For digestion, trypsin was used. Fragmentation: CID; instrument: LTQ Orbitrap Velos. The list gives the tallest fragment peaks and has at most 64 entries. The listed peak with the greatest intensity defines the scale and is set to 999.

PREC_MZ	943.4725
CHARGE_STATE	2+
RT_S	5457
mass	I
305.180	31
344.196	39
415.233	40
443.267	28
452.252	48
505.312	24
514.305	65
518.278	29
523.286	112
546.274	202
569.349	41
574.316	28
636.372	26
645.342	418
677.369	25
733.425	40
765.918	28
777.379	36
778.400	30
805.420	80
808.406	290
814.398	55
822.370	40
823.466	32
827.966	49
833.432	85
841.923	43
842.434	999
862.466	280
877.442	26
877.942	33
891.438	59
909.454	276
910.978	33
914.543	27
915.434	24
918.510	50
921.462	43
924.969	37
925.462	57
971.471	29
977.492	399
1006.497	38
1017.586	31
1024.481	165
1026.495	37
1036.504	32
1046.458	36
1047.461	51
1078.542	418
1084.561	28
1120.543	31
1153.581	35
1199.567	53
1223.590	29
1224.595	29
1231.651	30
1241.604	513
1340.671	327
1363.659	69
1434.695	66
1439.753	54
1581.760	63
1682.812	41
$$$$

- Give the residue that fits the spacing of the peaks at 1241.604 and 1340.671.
  The residue mass of valine (V) is 99.068, which matches the gap of 99.067.

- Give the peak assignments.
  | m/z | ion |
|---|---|
| 305.180 | y3 |
| 452.252 | y4 |
| 523.286 | y5 |
| 636.372 | y6 |
| 862.466 | y8 |
| 977.492 | y9 |
| 1078.542 | y10 |
| 1241.604 | y11 |
| 1340.671 | y12 |
| 842.434 | y15++ |
| 546.274 | b5 |
| 645.342 | b6 |
| 808.406 | b7 |
| 909.454 | b8 |
| 1024.481 | b9 |
| 1363.659 | b12 |
| 1434.695 | b13 |
| 1581.760 | b14 |
| 1682.812 | b15 |
| 1223.590 | y11-H2O |
| 833.432 | y15-H2O++ |
| 891.438 | b8-H2O |
| 518.278 | a5 |
| 344.196 | int PFV |
| 443.267 | int PFVV |
| 1224.595 | y11-H2O M+1 |

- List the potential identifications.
  AMPFVVYTDPEIAFTGK
P(correct): 0.99
Not ruled out: nothing close